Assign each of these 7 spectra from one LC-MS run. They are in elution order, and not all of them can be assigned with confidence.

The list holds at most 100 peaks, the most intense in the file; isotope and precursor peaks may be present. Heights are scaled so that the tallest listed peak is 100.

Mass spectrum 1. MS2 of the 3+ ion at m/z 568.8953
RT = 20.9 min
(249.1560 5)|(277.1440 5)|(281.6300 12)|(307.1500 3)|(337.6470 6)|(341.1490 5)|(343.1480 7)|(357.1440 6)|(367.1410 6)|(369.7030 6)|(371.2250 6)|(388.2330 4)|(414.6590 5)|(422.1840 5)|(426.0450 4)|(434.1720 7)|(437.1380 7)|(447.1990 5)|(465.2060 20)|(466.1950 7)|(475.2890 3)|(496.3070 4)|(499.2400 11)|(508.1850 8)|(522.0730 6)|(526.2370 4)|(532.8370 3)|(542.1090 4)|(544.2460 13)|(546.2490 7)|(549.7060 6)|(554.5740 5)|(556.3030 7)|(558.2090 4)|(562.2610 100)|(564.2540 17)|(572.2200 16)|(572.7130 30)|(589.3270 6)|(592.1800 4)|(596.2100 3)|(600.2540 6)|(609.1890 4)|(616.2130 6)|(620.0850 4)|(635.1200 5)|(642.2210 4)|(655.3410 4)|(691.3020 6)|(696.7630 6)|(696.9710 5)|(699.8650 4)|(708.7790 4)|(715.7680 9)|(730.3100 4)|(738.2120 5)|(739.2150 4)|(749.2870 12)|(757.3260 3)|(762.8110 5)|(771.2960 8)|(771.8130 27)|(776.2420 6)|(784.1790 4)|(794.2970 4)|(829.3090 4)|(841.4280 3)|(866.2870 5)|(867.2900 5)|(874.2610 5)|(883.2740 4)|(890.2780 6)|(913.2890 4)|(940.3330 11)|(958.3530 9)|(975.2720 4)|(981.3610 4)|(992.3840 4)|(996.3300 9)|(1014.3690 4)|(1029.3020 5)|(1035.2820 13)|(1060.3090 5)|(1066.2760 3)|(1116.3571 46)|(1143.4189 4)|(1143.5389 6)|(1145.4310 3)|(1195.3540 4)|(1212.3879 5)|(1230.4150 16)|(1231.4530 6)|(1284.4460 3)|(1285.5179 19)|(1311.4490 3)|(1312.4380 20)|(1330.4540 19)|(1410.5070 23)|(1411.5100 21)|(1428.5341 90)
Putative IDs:
1. YLVVNADEGEPGTC(cam)K with an iron(III) ion in place of three protons (+52.911 Da) (unlocalised): probable
Taxon: Periconia digitata
Fragment ions: y5 at 562.26; y13 at 1428.53; y10 at 1116.36; y13-H2O at 1410.51; y13-H2O 13C at 1411.51; y4 at 465.21; y12-NH3 at 1312.44; y11 at 1230.42; y5-H2O at 544.25; y5²⁺ at 281.63; b8-NH3 at 940.33; y14²⁺ at 771.30; b5 at 589.33; y6-NH3²⁺ at 337.65; y6 at 691.30; y11-H2O at 1212.39; y14-NH3²⁺ at 762.81; a2 at 249.16; y4-H2O at 447.20; b10 at 1143.42; y7-H2O at 730.31; b9 at 1014.37; int AD(fe)EG at 426.05; b4 at 475.29; y12-H2O at 1311.45

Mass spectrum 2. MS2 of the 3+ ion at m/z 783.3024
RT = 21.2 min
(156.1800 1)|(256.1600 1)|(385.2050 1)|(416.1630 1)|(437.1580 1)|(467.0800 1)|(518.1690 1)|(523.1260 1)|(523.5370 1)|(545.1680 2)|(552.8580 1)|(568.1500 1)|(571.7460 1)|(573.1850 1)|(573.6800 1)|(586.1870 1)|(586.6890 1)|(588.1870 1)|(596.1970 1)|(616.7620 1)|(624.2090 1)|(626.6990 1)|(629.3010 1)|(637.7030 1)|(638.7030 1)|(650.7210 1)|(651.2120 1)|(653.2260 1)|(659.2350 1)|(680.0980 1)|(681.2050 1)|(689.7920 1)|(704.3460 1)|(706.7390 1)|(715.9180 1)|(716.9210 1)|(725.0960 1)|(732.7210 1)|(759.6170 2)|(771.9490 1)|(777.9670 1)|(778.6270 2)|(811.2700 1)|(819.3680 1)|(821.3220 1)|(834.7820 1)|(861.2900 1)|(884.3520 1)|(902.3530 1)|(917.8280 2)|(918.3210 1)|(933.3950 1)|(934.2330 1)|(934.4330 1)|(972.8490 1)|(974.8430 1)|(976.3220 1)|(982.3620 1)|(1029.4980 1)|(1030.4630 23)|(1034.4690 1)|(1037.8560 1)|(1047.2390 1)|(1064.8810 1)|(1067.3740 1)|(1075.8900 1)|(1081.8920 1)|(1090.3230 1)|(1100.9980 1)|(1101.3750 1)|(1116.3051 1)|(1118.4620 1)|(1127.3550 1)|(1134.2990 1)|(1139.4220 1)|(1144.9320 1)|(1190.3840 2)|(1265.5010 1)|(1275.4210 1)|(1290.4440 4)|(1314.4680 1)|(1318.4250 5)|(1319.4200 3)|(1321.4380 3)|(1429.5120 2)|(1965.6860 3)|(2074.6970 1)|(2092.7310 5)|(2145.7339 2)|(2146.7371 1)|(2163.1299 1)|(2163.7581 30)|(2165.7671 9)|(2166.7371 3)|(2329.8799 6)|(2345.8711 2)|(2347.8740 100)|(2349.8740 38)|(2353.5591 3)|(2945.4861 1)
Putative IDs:
1. ALAEENEYDTEPNDEGEIEK with an iron(III) ion in place of three protons (+52.911 Da) (unlocalised): uncertain
Fragment ions: p at 2347.87; y18 at 2163.76; y9 at 1030.46; y17 at 2092.73; b11 at 1318.43; b11 13C at 1319.42; y18-H2O at 2145.73; y15²⁺ at 917.83; y19³⁺ at 759.62; y7 at 819.37; y6 at 704.35; y17-H2O²⁺ at 1037.86; y18-H2O 13C at 2146.74; y17-H2O at 2074.70; y10-NH3²⁺ at 571.75; b3 at 256.16; b4 at 385.21

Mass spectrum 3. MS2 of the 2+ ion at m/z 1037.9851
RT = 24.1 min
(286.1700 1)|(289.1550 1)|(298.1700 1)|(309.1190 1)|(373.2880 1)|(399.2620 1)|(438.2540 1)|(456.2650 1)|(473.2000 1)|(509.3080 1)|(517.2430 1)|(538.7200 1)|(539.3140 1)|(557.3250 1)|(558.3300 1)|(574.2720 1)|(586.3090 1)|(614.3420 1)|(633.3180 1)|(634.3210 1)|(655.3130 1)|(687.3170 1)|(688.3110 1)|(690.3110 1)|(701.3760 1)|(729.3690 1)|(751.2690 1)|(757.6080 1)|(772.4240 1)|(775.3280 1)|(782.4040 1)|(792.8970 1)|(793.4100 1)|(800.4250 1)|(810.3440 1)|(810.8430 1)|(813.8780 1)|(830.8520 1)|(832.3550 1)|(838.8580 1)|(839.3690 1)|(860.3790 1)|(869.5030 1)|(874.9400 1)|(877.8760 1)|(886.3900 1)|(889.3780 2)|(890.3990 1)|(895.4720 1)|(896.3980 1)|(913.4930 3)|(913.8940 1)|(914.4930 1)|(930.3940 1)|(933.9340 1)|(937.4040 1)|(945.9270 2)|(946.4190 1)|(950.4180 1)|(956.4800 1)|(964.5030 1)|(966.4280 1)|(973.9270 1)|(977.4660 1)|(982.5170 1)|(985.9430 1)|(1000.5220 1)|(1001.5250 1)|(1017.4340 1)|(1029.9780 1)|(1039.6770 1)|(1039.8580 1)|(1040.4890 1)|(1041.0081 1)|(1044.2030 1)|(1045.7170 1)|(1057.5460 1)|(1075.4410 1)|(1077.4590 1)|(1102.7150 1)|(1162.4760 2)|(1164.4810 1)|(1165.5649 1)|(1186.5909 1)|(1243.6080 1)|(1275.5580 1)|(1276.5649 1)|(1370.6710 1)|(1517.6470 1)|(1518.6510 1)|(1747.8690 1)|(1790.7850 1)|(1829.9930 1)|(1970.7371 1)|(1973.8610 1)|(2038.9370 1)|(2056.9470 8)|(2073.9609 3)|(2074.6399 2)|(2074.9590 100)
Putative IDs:
1. ALTLGTGDALSGEGGSGGGNNNR: probable
Calculated monoisotopic mass: 2073.9675 Da
Taxon: Periconia digitata
Fragment ions: p at 2074.96; b10 at 913.49; y13 at 1162.48; y10 at 889.38; y21²⁺ at 945.93; y12 at 1075.44; y7 at 688.31; y19²⁺ at 838.86; b6 at 557.33; y9 at 832.36; b13 at 1186.59; b10-H2O at 895.47; b11 at 1000.52; b8 at 729.37; y5 at 574.27; b9-H2O at 782.40; b11 13C at 1001.53; b14 at 1243.61; b12 at 1057.55; b7 at 614.34; y14 at 1275.56; y21-NH3²⁺ at 937.40; b4 at 399.26; y20-H2O²⁺ at 886.39; b6 13C at 558.33; b3 at 286.17; b11-H2O at 982.52; a8 at 701.38; b6-H2O at 539.31; b10 13C at 914.49; y14 13C at 1276.56; y18²⁺ at 810.34; y4 at 517.24

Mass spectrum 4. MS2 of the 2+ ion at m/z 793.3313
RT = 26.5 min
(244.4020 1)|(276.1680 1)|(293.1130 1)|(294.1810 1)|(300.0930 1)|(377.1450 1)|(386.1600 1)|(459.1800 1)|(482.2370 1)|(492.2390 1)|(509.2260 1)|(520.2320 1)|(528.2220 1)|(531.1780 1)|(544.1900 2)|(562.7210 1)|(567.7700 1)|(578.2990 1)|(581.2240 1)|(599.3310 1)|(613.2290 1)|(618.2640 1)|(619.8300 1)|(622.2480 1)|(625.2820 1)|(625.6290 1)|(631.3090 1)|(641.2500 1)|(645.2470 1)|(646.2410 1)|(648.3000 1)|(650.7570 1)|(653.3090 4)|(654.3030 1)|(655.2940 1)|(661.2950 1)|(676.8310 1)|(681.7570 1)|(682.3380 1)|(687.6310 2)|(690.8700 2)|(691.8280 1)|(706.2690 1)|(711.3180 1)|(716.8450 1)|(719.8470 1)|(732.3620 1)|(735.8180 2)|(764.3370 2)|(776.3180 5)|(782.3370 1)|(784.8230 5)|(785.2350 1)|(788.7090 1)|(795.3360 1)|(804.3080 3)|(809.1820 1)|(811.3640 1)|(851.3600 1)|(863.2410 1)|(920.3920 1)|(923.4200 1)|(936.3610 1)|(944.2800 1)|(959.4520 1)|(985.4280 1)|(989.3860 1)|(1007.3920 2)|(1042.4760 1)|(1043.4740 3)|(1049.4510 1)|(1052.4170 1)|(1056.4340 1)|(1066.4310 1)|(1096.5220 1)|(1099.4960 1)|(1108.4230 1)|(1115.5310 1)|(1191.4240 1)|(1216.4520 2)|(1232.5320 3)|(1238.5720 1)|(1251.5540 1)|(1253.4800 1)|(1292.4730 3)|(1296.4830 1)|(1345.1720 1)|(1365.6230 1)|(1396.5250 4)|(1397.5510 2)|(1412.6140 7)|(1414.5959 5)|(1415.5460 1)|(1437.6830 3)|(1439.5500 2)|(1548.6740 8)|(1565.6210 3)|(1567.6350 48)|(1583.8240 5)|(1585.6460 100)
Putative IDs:
1. VAYEGPYEGNGMFK plus an aluminium ion in place of three protons (+23.958 Da), site not determined: uncertain
Fragment ions: p at 1585.65; p-NH3²⁺ at 784.82; a7 at 776.32; y6 at 653.31; b7 at 804.31; b12 at 1292.47; y7-H2O at 764.34; b13 at 1439.55; y12-H2O at 1397.55; b5 at 544.19; y10 at 1099.50; y7 at 782.34; y4 at 482.24; y2 at 294.18; y2-H2O at 276.17; b6 at 641.25; y9 at 1042.48; y12 at 1415.55

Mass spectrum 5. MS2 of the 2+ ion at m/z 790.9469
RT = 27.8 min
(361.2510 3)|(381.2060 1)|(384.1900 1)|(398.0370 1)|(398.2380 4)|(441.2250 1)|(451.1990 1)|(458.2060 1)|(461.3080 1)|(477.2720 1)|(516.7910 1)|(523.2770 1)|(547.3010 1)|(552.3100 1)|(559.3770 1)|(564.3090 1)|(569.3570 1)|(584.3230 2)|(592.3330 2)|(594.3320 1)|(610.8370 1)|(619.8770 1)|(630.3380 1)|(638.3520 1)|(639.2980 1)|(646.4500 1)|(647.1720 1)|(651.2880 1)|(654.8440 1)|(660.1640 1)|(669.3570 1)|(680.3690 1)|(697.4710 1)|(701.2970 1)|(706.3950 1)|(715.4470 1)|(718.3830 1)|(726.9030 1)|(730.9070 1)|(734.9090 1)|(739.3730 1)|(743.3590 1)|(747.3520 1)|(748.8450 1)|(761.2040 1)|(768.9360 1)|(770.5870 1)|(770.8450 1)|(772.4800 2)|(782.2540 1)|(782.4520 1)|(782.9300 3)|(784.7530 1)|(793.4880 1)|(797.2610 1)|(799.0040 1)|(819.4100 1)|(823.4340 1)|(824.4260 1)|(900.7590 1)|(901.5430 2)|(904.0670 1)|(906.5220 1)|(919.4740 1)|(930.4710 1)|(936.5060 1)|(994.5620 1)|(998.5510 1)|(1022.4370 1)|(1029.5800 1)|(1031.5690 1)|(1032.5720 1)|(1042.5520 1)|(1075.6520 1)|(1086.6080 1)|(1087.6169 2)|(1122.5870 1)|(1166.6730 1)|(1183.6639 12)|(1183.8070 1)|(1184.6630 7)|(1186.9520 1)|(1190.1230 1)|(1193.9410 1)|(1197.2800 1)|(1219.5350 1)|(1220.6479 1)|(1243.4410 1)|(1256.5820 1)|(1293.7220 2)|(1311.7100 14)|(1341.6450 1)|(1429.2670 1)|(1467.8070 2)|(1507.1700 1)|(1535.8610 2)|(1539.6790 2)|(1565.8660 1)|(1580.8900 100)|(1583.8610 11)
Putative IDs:
1. IGVQPGQEGGVVVLTK: probable
Calculated monoisotopic mass: 1579.8934 Da
Taxon: Periconia digitata
Fragment ions: p at 1580.89; y13 at 1311.71; y12 at 1183.66; y12 13C at 1184.66; b4 at 398.24; y3 at 361.25; y13-H2O at 1293.72; y15 at 1467.81; y8 at 772.48; y9 at 901.54; y12²⁺ at 592.33; y10 at 1029.58; p-NH3²⁺ at 782.45; y5 at 559.38; b7 at 680.37; b4-NH3 at 381.21; b6 at 552.31; b5-H2O at 477.27; y11 at 1086.61; b13 at 1220.65

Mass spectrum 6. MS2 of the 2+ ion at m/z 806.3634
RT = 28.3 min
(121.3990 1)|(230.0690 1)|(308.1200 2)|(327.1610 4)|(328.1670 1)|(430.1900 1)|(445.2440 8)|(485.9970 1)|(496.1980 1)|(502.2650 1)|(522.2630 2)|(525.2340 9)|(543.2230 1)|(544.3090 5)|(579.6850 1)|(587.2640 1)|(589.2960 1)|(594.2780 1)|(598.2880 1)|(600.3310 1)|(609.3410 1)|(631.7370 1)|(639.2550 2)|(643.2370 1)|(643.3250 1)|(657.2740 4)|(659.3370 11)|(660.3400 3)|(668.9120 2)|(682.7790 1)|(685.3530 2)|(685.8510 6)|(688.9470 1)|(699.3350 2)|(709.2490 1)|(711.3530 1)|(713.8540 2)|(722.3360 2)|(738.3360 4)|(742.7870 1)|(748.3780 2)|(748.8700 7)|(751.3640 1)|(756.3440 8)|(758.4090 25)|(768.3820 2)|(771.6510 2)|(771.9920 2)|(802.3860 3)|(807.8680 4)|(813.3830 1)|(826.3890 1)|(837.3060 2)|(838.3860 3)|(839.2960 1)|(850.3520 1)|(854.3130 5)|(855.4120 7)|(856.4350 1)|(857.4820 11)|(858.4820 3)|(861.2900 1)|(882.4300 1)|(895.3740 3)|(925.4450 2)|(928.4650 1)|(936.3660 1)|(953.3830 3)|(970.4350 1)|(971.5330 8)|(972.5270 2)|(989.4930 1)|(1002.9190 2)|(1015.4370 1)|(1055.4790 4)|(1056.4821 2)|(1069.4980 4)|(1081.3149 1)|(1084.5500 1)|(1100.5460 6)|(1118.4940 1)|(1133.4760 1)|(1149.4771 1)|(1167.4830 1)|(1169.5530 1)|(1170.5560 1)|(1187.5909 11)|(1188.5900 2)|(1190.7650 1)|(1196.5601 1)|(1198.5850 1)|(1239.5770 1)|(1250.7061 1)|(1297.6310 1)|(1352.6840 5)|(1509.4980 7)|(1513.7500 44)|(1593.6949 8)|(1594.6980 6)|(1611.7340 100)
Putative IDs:
1. SGS(ph)ISENVVDVNGVR: favoured
2. S(ph)GSISENVVDVNGVR: outside chance
These differ only in where the modification sits.
Fragment ions (top candidate): y7 at 758.41; y11 at 1187.59; y8 at 857.48; y6 at 659.34; b8-H3PO4 at 756.34; y4 at 445.24; y9 at 971.53; b9-H3PO4 at 855.41; y10 at 1100.55; y5 at 544.31; b8 at 854.31; b7-H3PO4 at 657.27; b11-H3PO4 at 1069.50; b4-H3PO4 at 327.16; b9 at 953.38; y6 13C at 660.34; y8 13C at 858.48; b8-NH3 at 837.31; y11 13C at 1188.59; y14-H3PO4²⁺ at 713.85; y13-H3PO4²⁺ at 685.35; b11 at 1167.48; b9-NH3 at 936.37; b4-H3PO4 13C at 328.17; b10-H3PO4 at 970.44; int SENV at 430.19; b11-H2O at 1149.48

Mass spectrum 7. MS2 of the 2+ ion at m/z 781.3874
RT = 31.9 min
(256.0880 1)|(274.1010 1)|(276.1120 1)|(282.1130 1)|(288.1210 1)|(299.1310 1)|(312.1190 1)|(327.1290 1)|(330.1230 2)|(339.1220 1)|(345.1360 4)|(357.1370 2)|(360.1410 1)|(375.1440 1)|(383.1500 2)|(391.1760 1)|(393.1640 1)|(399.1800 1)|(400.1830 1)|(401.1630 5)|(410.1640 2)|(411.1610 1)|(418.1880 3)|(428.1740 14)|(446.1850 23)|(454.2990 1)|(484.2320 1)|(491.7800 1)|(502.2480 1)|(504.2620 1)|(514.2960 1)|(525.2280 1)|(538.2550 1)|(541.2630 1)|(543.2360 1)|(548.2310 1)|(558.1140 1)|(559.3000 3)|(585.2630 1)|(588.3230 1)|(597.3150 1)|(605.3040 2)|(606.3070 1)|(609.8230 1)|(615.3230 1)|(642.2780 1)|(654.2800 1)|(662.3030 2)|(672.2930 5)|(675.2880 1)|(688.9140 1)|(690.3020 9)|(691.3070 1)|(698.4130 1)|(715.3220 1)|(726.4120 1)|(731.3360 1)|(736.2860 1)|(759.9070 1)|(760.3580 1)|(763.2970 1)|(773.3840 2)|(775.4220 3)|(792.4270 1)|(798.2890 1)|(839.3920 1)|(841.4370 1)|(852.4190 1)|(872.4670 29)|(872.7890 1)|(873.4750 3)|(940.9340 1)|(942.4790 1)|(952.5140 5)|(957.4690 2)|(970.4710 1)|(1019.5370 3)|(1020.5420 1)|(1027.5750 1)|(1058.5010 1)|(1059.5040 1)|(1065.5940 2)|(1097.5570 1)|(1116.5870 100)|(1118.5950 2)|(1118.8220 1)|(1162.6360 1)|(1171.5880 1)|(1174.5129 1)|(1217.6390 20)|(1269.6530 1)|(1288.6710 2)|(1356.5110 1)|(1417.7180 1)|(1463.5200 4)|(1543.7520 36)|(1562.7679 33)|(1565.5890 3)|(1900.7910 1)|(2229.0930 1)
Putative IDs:
1. GSEATPFPGLTIDEK: secure
Calculated monoisotopic mass: 1560.7672 Da
Taxon: Periconia digitata
Fragment ions: y10 at 1116.59; y8 at 872.47; b5 at 446.19; y11 at 1217.64; b5-H2O at 428.17; b7 at 690.30; b7-H2O at 672.29; b4 at 345.14; a5 at 418.19; y8 13C at 873.48; y9 at 1019.54; y7 at 775.42; y12 at 1288.67; y5 at 605.30; b10 at 957.47; y3 at 391.18; b3 at 274.10; y13 at 1417.72; y4 at 504.26; y5 13C at 606.31; b12 at 1171.59; b6 at 543.24; b7 13C at 691.31; b3-H2O at 256.09; b6-H2O at 525.23; b4-H2O at 327.13; b11 at 1058.50; b11 13C at 1059.50; y9 13C at 1020.54

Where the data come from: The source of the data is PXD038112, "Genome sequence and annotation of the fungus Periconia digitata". Source organism: Periconia digitata. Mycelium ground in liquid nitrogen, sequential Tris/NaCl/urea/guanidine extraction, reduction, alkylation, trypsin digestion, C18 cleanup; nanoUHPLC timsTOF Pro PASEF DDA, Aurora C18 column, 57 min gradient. Proteolysis: trypsin. Spectra from timsTOF Pro.